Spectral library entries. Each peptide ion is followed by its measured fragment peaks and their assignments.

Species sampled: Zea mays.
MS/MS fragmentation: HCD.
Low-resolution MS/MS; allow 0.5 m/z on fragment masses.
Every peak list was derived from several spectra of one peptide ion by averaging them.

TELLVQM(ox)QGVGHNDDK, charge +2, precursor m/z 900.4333
	<136.08, 21>
	<138.11, 20>
	<147.05, 31> [y1]
	<215.04, 25>
	<227.25, 34>
	<228.08, 22>
	<231.15, 100> [b2]
	<327.10, 21>
	<342.32, 22>
	<344.16, 94> [b3]
	<346.09, 54>
	<404.23, 22>
	<409.52, 23>
	<430.19, 33>
	<443.92, 23>
	<455.25, 25>
	<457.34, 55> [b4]
	<474.09, 29>
	<485.39, 23> [y9²⁺]
	<491.25, 27> [y4]
	<493.46, 23>
	<556.33, 30> [b5]
	<605.53, 30>
	<612.38, 23>
	<614.35, 20>
	<628.33, 20> [y5]
	<655.36, 28> [b12²⁺]
	<664.20, 33>
	<685.40, 47> [y6]
	<686.48, 35>
	<725.92, 23>
	<744.49, 33>
	<745.44, 78>
	<746.53, 43>
	<752.68, 24>
	<754.63, 32>
	<755.98, 21>
	<771.13, 29>
	<804.56, 24>
	<830.09, 26>
	<837.65, 26>
	<841.47, 46> [y8]
	<842.84, 44>
	<853.04, 48>
	<854.64, 26>
	<857.36, 22>
	<868.97, 22>
	<877.41, 32>
	<894.78, 21>
	<906.91, 27>
	<923.84, 25>
	<949.37, 26>
	<952.40, 48>
	<966.76, 35>
	<967.58, 46>
	<969.71, 31> [y9]
	<1012.51, 20>
	<1052.51, 28>
	<1120.12, 31>
	<1163.52, 35>
	<1164.56, 33>
	<1244.69, 40> [y11]
	<1279.75, 42>
	<1361.63, 40>
Conf.: 99%